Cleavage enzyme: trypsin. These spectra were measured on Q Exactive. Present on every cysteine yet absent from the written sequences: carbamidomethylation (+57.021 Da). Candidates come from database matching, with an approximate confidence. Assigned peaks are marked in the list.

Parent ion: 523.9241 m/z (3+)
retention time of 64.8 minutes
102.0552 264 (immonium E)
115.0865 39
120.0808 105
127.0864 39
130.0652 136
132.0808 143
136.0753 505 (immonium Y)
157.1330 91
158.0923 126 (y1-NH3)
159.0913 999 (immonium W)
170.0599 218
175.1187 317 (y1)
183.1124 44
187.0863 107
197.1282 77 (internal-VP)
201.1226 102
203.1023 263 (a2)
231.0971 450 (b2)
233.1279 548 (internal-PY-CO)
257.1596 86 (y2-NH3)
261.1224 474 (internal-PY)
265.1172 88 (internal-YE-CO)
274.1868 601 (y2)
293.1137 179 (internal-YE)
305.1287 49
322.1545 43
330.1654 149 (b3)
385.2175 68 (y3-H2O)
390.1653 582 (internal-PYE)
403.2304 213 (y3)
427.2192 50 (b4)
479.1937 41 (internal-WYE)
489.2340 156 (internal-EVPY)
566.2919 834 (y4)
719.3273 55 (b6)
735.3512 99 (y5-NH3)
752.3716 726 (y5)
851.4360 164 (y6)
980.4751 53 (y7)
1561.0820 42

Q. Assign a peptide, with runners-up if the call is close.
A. TEVPYEVWYEVR
ID confidence: 0.99